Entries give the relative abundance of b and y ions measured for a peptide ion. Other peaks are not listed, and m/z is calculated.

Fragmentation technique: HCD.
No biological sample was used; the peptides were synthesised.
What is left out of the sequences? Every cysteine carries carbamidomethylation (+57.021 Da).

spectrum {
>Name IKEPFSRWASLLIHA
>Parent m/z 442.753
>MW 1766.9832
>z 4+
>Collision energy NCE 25
m/z	intensidad	asignación
227.114	91	y2
227.145	23	y4 2+
234.644	1	b4 2+
242.186	18	b2
283.687	8	y5 2+
308.179	3	b5 2+
327.203	3	y6 2+
340.198	68	y3
348.859	3	b8 3+
371.229	22	b3
372.538	5	b9 3+
401.549	14	b10 3+
429.745	2	b7 2+
453.282	100	y4
466.594	3	y12 3+
468.282	4	b4
522.785	5	b8 2+
533.811	3	y9 2+
552.307	27	y14 3+
558.303	30	b9 2+
566.366	20	y5
577.327	36	y10 2+
601.819	75	b10 2+
650.862	4	y11 2+
653.398	6	y6
658.362	22	b11 2+
699.388	7	y12 2+
714.904	3	b12 2+
763.909	1	y13 2+
}

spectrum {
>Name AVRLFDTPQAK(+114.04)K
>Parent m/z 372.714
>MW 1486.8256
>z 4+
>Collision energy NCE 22
m/z	intensidad	asignación
147.113	8	y1
164.111	3	b3 2+
171.113	8	b2
327.214	12	b3
343.203	100	y5 2+
351.700	11	b6 2+
389.251	13	y2
393.727	19	y6 2+
402.224	15	b7 2+
440.298	14	b4
451.241	4	y7 2+
460.288	34	y3
587.366	11	b5
588.346	13	y4
685.399	29	y5
702.393	29	b6
803.441	27	b7
}

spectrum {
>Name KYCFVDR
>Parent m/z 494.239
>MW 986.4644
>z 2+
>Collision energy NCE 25
m/z	intensidad	asignación
175.119	21	y1
292.166	7	b2
536.283	14	y4
696.313	71	y5
813.360	14	b6
859.377	100	y6
}

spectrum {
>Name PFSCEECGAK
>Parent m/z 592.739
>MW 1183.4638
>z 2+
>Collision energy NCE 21
m/z	intensidad	asignación
147.113	6	y1
245.128	56	b2
275.171	4	y3
332.160	11	b3
435.202	8	y4
470.679	3	y8 2+
492.191	3	b4
544.213	11	y9 2+
564.245	8	y5
621.234	5	b5
693.287	8	y6
750.276	5	b6
853.318	14	y7
910.307	2	b7
940.350	100	y8
1038.366	5	b9
1087.418	22	y9
}

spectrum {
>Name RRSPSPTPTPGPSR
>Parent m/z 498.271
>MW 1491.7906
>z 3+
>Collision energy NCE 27
m/z	intensidad	asignación
175.119	36	y1
200.624	9	b3 2+
257.143	28	y5 2+
292.667	39	b5 2+
356.193	29	y7 2+
391.717	56	b7 2+
490.767	100	b9 2+
513.278	100	y5
567.804	59	b11 2+
614.326	12	y6
659.847	56	b13 2+
668.852	51	y13 2+
711.378	85	y7
812.426	9	y8
909.479	25	y9
1093.564	13	y11
}

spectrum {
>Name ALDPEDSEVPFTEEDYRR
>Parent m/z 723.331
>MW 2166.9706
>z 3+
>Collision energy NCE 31
m/z	intensidad	asignación
175.119	7	y1
185.128	29	b2
247.645	5	y3 2+
300.155	15	b3
484.725	1	y7 2+
494.283	11	y3
606.786	42	y9 2+
609.310	2	y4
656.320	22	y10 2+
720.841	9	y11 2+
738.353	2	y5
764.357	61	y12 2+
821.871	60	y13 2+
886.392	38	y14 2+
934.919	100	y15 2+
992.432	16	y16 2+
1212.564	7	y9
}

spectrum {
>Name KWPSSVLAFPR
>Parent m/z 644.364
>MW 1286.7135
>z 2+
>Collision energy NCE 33
m/z	intensidad	asignación
175.119	2	y1
272.172	3	y2
315.182	11	b2
419.240	2	y3
487.277	9	y9 2+
490.277	5	y4
580.317	5	y10 2+
603.361	6	y5
702.430	2	y6
789.462	7	y7
876.494	9	y8
973.547	100	y9
1159.626	6	y10
}

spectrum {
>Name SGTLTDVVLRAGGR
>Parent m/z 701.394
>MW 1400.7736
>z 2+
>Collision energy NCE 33
m/z	intensidad	asignación
145.061	1	b2
175.119	10	y1
232.140	2	y2
246.108	21	b3
289.162	4	y3
359.193	3	b4
360.199	12	y4
364.730	3	y7 2+
414.264	100	y8 2+
460.240	2	b5
471.778	5	y9 2+
516.300	2	y5
522.301	5	y10 2+
575.267	6	b6
578.844	6	y11 2+
629.384	8	y6
657.878	3	y13 2+
674.336	4	b7
728.453	4	y7
773.404	2	b8
827.521	5	y8
942.548	3	y9
1042.589	4	b10
1043.596	7	y10
1227.669	5	b13
}

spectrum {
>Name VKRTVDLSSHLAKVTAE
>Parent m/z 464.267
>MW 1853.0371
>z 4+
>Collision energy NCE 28
m/z	intensidad	asignación
148.060	77	y1
219.098	22	y2
243.163	1	b4 2+
292.698	9	b5 2+
320.145	5	y3
350.211	26	b6 2+
366.219	33	y7 2+
375.212	26	b10 3+
406.753	6	b7 2+
412.907	10	b11 3+
419.214	2	y4
434.748	12	y8 2+
436.586	5	b12 3+
450.269	7	b8 2+
478.264	4	y9 2+
479.284	5	b13 3+
493.785	10	b9 2+
512.307	12	b14 3+
521.780	20	y10 2+
542.965	29	y15 3+
545.990	14	b15 3+
547.309	12	y5
562.315	63	b10 2+
569.669	22	b16 3+
578.322	23	y11 2+
584.388	8	b5
585.664	100	y16 3+
618.346	50	y6
618.857	8	b11 2+
635.836	27	y12 2+
654.375	16	b12 2+
685.370	2	y13 2+
699.415	8	b6
718.423	16	b13 2+
731.430	21	y7
767.957	6	b14 2+
812.499	2	b7
986.563	5	b9
}

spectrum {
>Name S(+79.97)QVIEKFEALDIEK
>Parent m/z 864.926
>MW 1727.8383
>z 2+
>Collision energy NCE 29
m/z	intensidad	asignación
147.113	46	y1
276.155	47	y2
296.064	24	b2
389.239	52	y3
395.133	64	b3
504.266	49	y4
508.217	16	b4
546.800	8	y9 2+
617.350	18	y5
667.864	48	y11 2+
670.810	10	b11 2+
688.388	30	y6
717.398	56	y12 2+
781.427	41	y13 2+
817.430	36	y7
964.499	81	y8
1092.594	56	y9
1221.636	86	y10
1334.720	100	y11
1340.613	18	b11
1433.789	8	y12
1453.697	8	b12
}

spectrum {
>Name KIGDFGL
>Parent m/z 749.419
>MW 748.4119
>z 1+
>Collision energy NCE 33
m/z	intensidad	asignación
189.123	16	y2
242.186	12	b2
299.208	18	b3
336.192	49	y3
414.235	100	b4
508.240	13	y5
561.303	45	b5
618.325	19	b6
621.324	24	y6
}

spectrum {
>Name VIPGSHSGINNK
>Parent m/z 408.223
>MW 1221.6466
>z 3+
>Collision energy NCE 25
m/z	intensidad	asignación
147.113	2	y1
213.160	11	b2
261.156	2	y2
375.199	2	y3
385.201	2	y7 2+
428.717	3	y8 2+
457.228	7	y9 2+
505.754	100	y10 2+
545.304	3	y5
632.336	6	y6
769.395	2	y7
913.449	2	y9
}